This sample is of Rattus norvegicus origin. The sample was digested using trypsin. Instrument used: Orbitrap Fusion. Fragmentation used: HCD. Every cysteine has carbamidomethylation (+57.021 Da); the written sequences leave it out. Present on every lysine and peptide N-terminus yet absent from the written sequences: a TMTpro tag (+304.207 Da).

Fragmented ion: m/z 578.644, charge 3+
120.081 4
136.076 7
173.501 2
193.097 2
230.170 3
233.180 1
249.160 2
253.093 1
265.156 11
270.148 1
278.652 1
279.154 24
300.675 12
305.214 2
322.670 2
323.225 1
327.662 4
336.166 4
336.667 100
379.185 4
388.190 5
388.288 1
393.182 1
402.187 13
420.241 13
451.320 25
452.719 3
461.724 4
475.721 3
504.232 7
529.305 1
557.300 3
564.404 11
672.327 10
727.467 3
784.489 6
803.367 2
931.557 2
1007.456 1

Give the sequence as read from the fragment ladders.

At charge 3+, a precursor m/z of 578.644 gives a neutral mass of 1732.910 Da.

The y series goes from the C-terminus, and its starting value is water plus a proton (19.018):
y1 451.320: +432.302 = K(+304.21)
y2 564.404: +113.084 = L/I
y3 727.467: +163.063 = Y
y4 784.489: +57.022 = G
y5 931.557: +147.068 = F
From the final y ion to the full peptide (MH+): 802.36 = a stretch that the mass alone does not identify

b ions: N-terminus first, starting mass one proton (1.007):
b1 420.241: +419.234 = D with the terminal +304.21
b2 557.300: +137.059 = H
b3 672.327: +115.027 = D
b4 803.367: +131.040 = M
b6 1007.456: +204.089 = maybe F + G; order not shown
From: last b ion; to: whole peptide (MH+ - H2O); difference: 708.45 = a stretch that the mass alone does not identify

With a calculated mass of 1732.910 Da, DHDMFGYIK is the matched peptide. Telling L from I takes more than these masses.

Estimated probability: 99%
What each peak is: {"120.081": "imm. F", "136.076": "imm. Y", "253.093": "internal HD", "270.148": "b2-H2O++", "279.154": "b2++", "305.214": "tag ion", "327.662": "b3-H2O++", "336.667": "b3++", "393.182": "b4-H2O++", "402.187": "b4++", "420.241": "b1+", "451.320": "y1+", "475.721": "b5++", "504.232": "b6++", "529.305": "a2+", "557.300": "b2+", "564.404": "y2+", "672.327": "b3+", "727.467": "y3+", "784.489": "y4+", "803.367": "b4+", "931.557": "y5+", "1007.456": "b6+"}